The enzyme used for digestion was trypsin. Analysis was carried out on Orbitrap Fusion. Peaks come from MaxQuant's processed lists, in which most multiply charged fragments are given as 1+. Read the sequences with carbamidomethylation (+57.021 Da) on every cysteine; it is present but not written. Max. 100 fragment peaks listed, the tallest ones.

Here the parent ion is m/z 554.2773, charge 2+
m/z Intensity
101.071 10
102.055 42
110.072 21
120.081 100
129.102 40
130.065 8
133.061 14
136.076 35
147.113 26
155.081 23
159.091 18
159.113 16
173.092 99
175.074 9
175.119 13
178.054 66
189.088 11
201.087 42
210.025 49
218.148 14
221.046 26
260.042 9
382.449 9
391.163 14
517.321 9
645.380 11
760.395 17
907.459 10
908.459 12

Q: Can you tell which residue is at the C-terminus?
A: K, lysine.

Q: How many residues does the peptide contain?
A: It has 9 residues.

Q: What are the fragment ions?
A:
y1: 147.113
y2: 218.148
y4: 517.321
y5: 645.380
y6: 760.395
y7: 907.459
b2: 201.087
y1-H2O: 129.102
a2: 173.092
int(FDQ): 391.163
imm. Q: 101.071
imm. E: 102.055
imm. F: 120.081
imm. W: 159.091

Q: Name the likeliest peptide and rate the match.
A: AEFDQWLAK
Assignment confidence: 99%

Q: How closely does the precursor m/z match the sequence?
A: The error is +0.3 ppm, given a calculated m/z of 554.2771.